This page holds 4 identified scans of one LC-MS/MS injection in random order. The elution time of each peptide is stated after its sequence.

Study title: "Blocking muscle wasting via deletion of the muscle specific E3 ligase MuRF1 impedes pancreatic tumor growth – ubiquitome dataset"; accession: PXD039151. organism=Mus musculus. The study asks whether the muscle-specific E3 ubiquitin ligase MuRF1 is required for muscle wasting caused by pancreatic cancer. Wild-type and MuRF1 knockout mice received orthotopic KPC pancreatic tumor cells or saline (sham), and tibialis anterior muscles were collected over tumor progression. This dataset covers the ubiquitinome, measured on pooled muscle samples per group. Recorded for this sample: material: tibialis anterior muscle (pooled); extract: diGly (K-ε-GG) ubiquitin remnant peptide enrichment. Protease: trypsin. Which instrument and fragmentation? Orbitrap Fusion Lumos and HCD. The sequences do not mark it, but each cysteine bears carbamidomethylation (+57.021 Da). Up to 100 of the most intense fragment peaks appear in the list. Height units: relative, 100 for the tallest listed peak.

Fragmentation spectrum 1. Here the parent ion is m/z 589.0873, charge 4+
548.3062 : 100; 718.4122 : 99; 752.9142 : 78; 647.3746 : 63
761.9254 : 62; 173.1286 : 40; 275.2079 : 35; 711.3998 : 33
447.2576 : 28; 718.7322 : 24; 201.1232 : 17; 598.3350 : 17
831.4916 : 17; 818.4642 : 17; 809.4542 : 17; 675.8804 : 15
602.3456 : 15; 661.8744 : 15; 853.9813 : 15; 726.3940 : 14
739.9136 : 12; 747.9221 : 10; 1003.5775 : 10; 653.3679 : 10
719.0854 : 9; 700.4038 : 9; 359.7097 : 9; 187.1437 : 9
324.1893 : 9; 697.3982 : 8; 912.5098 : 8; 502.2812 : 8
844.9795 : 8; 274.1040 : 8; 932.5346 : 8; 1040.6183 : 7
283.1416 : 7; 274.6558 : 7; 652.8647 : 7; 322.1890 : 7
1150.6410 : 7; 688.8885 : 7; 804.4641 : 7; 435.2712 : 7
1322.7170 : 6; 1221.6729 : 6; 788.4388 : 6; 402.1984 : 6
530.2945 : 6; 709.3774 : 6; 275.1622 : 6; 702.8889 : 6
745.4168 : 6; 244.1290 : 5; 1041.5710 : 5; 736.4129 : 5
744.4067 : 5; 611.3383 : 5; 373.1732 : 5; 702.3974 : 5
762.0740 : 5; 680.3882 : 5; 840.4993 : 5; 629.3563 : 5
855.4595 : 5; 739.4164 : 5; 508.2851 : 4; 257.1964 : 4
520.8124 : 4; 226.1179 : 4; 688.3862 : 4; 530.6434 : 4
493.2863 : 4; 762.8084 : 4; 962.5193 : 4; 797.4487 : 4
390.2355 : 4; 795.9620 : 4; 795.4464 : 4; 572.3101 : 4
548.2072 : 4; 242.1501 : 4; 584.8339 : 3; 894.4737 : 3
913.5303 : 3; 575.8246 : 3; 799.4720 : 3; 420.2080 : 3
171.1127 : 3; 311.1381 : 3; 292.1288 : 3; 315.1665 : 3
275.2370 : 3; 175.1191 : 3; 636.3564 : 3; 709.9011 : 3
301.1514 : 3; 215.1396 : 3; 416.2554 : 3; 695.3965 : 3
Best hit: TVNTKRVIQYFATIAVTGDKK
Reliability: confident, 99%
Also possible: n/a
Ions assigned: 275.2079 [y(2)], 390.2355 [y(3)], 447.2576 [y(4)], 548.3062 [y(5)], 274.6558 [y(5)²⁺], 647.3746 [y(6)], 324.1893 [y(6)²⁺], 718.4122 [y(7)], 359.7097 [y(7)²⁺], 831.4916 [y(8)], 416.2554 [y(8)²⁺], 932.5346 [y(9)], 1003.5775 [y(10)], 1150.6410 [y(11)], 575.8246 [y(11)²⁺], 680.3882 [y(18)³⁺], 201.1232 [b(2)], 315.1665 [b(3)], 700.4038 [b(6)], 799.4720 [b(7)], 1040.6183 [b(9)], 520.8124 [b(9)²⁺], 602.3456 [b(10)²⁺], 675.8804 [b(11)²⁺], 711.3998 [b(12)²⁺], 761.9254 [b(13)²⁺], 508.2851 [b(13)³⁺], 818.4642 [b(14)²⁺], 853.9813 [b(15)²⁺], 636.3564 [b(17)³⁺], 736.4129 [b(20)³⁺], 257.1964 [y(2)-H2O], 530.2945 [y(5)-H2O], 629.3563 [y(6)-H2O], 493.2863 [y(10)-H2O²⁺], 702.3974 [b(12)-H2O²⁺], 702.8889 [b(12)-NH3²⁺], 752.9142 [b(13)-H2O²⁺], 809.4542 [b(14)-H2O²⁺], 844.9795 [b(15)-H2O²⁺], 173.1286 [a(2)], 584.8339 [parent-NH3⁴⁺], 171.1127 [internal AV], 187.1437 [internal TI-CO], 215.1396 [internal TI], 242.1501 [internal IQ], 244.1290 [internal DK], 274.1040 [internal TGD], 283.1416 [internal YF-CO], 292.1288 [internal QY], 301.1514 [internal GDK], 311.1381 [internal YF], 373.1732 [internal VTGD], 402.1984 [internal TGDK]
Retention time: 61.3 min

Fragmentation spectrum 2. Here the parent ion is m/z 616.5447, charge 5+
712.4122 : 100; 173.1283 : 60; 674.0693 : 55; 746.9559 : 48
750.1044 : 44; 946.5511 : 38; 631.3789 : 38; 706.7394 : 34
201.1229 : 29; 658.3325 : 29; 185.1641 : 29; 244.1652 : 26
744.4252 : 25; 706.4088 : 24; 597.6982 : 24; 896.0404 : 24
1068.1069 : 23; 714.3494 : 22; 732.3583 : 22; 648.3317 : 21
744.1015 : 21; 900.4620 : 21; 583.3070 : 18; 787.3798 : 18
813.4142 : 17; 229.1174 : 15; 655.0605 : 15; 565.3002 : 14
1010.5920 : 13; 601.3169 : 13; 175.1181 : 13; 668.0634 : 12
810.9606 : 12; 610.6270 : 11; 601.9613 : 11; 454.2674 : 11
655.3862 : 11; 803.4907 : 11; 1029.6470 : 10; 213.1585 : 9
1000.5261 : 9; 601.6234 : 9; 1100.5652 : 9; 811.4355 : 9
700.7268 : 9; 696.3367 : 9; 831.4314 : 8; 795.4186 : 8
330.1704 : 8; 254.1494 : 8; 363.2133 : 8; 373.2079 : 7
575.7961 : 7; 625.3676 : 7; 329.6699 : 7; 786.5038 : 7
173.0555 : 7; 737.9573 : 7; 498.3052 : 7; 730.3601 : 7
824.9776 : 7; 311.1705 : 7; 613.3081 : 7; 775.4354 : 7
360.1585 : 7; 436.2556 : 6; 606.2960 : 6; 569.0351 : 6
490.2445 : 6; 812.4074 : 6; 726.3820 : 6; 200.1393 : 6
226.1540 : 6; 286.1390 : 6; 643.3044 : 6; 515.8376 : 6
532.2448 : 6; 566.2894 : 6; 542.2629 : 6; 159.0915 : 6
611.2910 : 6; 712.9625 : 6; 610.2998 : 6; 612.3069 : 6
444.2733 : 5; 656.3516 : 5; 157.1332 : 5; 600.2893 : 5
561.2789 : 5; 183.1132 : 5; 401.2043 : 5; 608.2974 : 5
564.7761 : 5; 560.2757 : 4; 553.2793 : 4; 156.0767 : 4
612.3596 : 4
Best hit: SIATVEMVIDGATGQLPHKTPPRIPPKPK
Reliability: probable, 90%
Also possible: n/a
Ions assigned: 244.1652 [y(2)], 1029.6470 [y(9)], 746.9559 [y(13)²⁺], 498.3052 [y(13)³⁺], 803.4907 [y(14)²⁺], 896.0404 [y(16)²⁺], 597.6982 [y(16)³⁺], 946.5511 [y(17)²⁺], 631.3789 [y(17)³⁺], 655.0605 [y(18)³⁺], 1010.5920 [y(19)²⁺], 674.0693 [y(19)³⁺], 1068.1069 [y(20)²⁺], 712.4122 [y(20)³⁺], 750.1044 [y(21)³⁺], 201.1229 [b(2)], 373.2079 [b(4)], 601.3169 [b(6)], 732.3583 [b(7)], 831.4314 [b(8)], 226.1540 [y(2)-H2O], 737.9573 [y(13)-H2O²⁺], 183.1132 [b(2)-H2O], 254.1494 [b(3)-H2O], 454.2674 [b(5)-H2O], 583.3070 [b(6)-H2O], 714.3494 [b(7)-H2O], 813.4142 [b(8)-H2O], 173.1283 [a(2)], 173.0555 [internal DG], 185.1641 [internal VI-CO], 213.1585 [internal VI], 229.1174 [internal VE], 286.1390 [internal IDG], 360.1585 [internal VEM], 363.2133 [internal PHK], 401.2043 [internal ATVE]
Retention time: 60.2 min

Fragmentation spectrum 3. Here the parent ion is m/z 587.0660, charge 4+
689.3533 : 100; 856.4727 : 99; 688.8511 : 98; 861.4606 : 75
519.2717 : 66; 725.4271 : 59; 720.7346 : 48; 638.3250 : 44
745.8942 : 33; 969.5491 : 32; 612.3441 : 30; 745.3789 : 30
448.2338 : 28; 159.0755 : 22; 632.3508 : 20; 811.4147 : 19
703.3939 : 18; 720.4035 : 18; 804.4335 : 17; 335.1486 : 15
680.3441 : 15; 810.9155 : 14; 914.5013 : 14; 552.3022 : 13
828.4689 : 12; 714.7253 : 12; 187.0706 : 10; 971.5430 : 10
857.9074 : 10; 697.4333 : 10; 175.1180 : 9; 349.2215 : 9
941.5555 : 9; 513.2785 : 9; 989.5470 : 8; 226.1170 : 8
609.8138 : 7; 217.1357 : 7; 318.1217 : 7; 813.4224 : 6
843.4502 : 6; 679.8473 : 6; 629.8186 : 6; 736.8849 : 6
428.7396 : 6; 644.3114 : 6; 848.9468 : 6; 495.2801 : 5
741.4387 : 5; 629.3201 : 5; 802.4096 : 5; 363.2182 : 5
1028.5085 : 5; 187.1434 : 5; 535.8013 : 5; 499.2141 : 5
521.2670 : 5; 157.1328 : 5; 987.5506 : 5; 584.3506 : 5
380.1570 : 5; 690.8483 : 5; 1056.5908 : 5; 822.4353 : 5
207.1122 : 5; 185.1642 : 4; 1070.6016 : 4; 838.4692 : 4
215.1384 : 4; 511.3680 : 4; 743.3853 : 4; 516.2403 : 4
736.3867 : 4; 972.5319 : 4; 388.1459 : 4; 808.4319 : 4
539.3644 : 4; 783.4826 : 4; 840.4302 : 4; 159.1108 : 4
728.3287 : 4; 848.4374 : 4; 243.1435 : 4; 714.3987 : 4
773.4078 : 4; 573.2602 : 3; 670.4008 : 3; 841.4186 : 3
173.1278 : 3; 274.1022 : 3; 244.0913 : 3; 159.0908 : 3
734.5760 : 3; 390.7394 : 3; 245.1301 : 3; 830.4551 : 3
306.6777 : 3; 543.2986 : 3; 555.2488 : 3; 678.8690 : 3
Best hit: DAGIRVIMITGDNKGTAIAICR
Reliability: confident, 99%
Also possible: n/a
Ions assigned: 175.1180 [y(1)], 335.1486 [y(2)], 448.2338 [y(3)], 519.2717 [y(4)], 632.3508 [y(5)], 703.3939 [y(6)], 804.4335 [y(7)], 861.4606 [y(8)], 989.5470 [y(9)], 495.2801 [y(9)²⁺], 552.3022 [y(10)²⁺], 609.8138 [y(11)²⁺], 638.3250 [y(12)²⁺], 688.8511 [y(13)²⁺], 745.3789 [y(14)²⁺], 810.9155 [y(15)²⁺], 720.4035 [y(20)³⁺], 187.0706 [b(2)], 244.0913 [b(3)], 513.2785 [b(5)], 612.3441 [b(6)], 306.6777 [b(6)²⁺], 725.4271 [b(7)], 363.2182 [b(7)²⁺], 856.4727 [b(8)], 428.7396 [b(8)²⁺], 969.5491 [b(9)], 1070.6016 [b(10)], 535.8013 [b(10)²⁺], 318.1217 [y(2)-NH3], 843.4502 [y(8)-H2O], 971.5430 [y(9)-H2O], 972.5319 [y(9)-NH3], 543.2986 [y(10)-H2O²⁺], 629.3201 [y(12)-H2O²⁺], 629.8186 [y(12)-NH3²⁺], 679.8473 [y(13)-H2O²⁺], 680.3441 [y(13)-NH3²⁺], 736.3867 [y(14)-H2O²⁺], 736.8849 [y(14)-NH3²⁺], 802.4096 [y(15)-NH3²⁺], 838.4692 [b(8)-H2O], 813.4224 [b(16)-NH3²⁺], 848.4374 [b(17)-H2O²⁺], 848.9468 [b(17)-NH3²⁺], 159.0755 [a(2)], 584.3506 [a(6)], 697.4333 [a(7)], 828.4689 [a(8)], 941.5555 [a(9)], 187.1434 [internal IT-CO], 215.1384 [internal IT], 217.1357 [internal IM-CO], 243.1435 [internal NK], 245.1301 [internal IM], 274.1022 [internal TGD], 388.1459 [internal TGDN], 689.3533 [y(13)²⁺ M+1], 811.4147 [y(15)²⁺ M+1]
Retention time: 60.0 min

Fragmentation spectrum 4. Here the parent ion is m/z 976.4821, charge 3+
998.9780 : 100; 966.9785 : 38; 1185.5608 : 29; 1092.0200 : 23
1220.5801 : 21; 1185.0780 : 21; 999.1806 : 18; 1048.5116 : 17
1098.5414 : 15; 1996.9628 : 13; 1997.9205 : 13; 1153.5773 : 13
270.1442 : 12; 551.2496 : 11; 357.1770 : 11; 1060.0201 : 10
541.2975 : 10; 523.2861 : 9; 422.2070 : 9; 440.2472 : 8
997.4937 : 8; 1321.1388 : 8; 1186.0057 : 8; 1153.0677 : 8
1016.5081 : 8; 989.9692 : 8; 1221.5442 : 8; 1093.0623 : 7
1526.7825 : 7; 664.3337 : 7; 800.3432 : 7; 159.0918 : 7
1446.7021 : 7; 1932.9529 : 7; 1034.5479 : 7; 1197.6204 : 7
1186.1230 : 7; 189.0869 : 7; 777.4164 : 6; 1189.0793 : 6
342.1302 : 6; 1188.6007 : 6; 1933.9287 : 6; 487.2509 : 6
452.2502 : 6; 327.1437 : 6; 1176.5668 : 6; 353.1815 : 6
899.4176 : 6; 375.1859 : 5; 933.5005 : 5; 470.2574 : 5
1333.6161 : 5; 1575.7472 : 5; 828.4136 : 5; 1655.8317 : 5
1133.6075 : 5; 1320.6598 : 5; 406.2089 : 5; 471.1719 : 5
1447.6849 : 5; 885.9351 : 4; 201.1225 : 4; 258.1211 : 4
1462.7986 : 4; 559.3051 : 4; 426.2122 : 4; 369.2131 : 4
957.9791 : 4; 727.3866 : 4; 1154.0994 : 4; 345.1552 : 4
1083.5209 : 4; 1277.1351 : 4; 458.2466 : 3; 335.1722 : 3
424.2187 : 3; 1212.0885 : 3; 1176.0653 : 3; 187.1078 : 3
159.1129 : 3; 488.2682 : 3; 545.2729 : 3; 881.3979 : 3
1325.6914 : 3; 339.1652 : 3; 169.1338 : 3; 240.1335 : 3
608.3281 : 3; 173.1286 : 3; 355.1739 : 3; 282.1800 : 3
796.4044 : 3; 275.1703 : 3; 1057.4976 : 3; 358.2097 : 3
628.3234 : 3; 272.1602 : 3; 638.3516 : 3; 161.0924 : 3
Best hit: TSVSLAWSVPEDEGGSKVTGYLIEM(ox)QK
Reliability: confident, 99%
Also possible: n/a
Ions assigned: 275.1703 [y(2)], 422.2070 [y(3)], 551.2496 [y(4)], 664.3337 [y(5)], 777.4164 [y(6)], 997.4937 [y(8)], 1098.5414 [y(9)], 1197.6204 [y(10)], 1325.6914 [y(11)], 1526.7825 [y(14)], 1655.8317 [y(15)], 828.4136 [y(15)²⁺], 885.9351 [y(16)²⁺], 1996.9628 [y(18)], 998.9780 [y(18)²⁺], 1048.5116 [y(19)²⁺], 1092.0200 [y(20)²⁺], 1185.0780 [y(21)²⁺], 1220.5801 [y(22)²⁺], 1277.1351 [y(23)²⁺], 1320.6598 [y(24)²⁺], 189.0869 [b(2)], 375.1859 [b(4)], 488.2682 [b(5)], 559.3051 [b(6)], 1189.0793 [b(23)²⁺], 358.2097 [y(3)-CH4SO], 487.2509 [y(4)-CH4SO], 933.5005 [y(8)-CH4SO], 1034.5479 [y(9)-CH4SO], 1932.9529 [y(18)-CH4SO], 966.9785 [y(18)-CH4SO²⁺], 989.9692 [y(18)-H2O²⁺], 1016.5081 [y(19)-CH4SO²⁺], 1083.5209 [y(20)-NH3²⁺], 1153.0677 [y(21)-CH4SO²⁺], 1176.0653 [y(21)-H2O²⁺], 1176.5668 [y(21)-NH3²⁺], 1212.0885 [y(22)-NH3²⁺], 270.1442 [b(3)-H2O], 357.1770 [b(4)-H2O], 470.2574 [b(5)-H2O], 541.2975 [b(6)-H2O], 727.3866 [b(7)-H2O], 161.0924 [a(2)], 159.1129 [internal SV-CO], 173.1286 [internal SL-CO], 187.1078 [internal SV], 201.1225 [internal SL], 258.1211 [internal AW], 272.1602 [internal SLA], 327.1437 [internal AWS-H2O], 342.1302 [internal PED], 345.1552 [internal AWS], 471.1719 [internal PEDE], 159.0918 [imm(W)], 1153.5773 [y(21)-CH4SO²⁺ M+1]
Retention time: 64.5 min